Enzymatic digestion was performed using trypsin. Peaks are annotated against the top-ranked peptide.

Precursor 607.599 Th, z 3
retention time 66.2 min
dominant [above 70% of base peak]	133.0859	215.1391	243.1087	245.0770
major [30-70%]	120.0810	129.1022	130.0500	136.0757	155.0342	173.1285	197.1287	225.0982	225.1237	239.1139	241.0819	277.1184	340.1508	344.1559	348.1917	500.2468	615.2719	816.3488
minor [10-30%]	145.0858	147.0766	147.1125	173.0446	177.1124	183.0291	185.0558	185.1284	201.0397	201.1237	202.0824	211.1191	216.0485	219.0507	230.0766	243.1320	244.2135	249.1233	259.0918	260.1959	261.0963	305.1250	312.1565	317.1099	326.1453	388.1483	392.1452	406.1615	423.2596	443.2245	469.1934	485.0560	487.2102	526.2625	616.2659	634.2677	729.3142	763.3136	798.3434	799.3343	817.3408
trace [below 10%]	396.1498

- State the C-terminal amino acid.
  S (serine).

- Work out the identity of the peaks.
  243.1087 -> y2 | 344.1559 -> y3 | 443.2245 -> y4 | 500.2468 -> y5 | 615.2719 -> y6 | 729.3142 -> y7 | 816.3488 -> y8 | 243.1320 -> b2 | 634.2677 -> b5 | 763.3136 -> b6 | 225.0982 -> y2-H2O | 326.1453 -> y3-H2O | 798.3434 -> y8-H2O | 225.1237 -> b2-H2O | 340.1508 -> b3-H2O | 469.1934 -> b4-H2O | 616.2659 -> b5-H2O | 215.1391 -> a2 | 317.1099 -> int(SND) | 388.1483 -> int(EFE-H2O) | 392.1452 -> int(DEF) | 406.1615 -> int(EFE) | 120.0810 -> Imm-F

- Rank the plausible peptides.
  ELDEFEELSNDGVTHS, probability 0.99

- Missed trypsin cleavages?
  There are none.

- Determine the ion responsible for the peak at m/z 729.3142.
  Peak m/z 729.3142 -> y7: the last 7 residues (NDGVTHS), charge 1+.

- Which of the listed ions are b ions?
  b2, b5 and b6.

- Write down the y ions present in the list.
  y2, y3, y4, y5, y6, y7 and y8.